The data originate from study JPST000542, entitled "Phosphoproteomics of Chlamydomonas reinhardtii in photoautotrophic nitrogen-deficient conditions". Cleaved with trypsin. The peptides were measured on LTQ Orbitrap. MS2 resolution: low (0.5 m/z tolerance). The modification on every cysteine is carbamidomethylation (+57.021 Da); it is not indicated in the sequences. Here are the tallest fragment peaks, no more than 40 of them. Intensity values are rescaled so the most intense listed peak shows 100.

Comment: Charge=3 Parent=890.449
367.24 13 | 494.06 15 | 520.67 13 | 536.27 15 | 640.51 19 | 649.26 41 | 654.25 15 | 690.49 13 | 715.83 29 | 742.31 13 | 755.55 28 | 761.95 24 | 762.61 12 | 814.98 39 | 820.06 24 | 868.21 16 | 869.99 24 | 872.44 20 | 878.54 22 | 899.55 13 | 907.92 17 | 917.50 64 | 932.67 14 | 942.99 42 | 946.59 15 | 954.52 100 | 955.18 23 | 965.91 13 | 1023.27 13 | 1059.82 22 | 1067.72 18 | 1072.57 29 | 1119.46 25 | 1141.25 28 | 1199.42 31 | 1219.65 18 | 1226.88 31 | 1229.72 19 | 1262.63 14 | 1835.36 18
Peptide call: (ac)-STSAFLLT(ph)PRVS(ph)ANGEPVPLLVAK
Confidence in the match: probable
Calculated mass: 2668.3278 Da; Matched intensity: 41%; Bond coverage: 9 of 23
Annotated peaks:
- b(9)^2, 520.67
- b(6), 649.26
- b(16)-98^2, 868.21
- b(16)^2, 917.50
- b(8), 942.99
- y(17)^2, 954.52
- b(17)^2, 965.91
- y(19)^2, 1067.72
- y(11)-17, 1119.46
- y(20)^2, 1141.25
- b(22)^2, 1226.88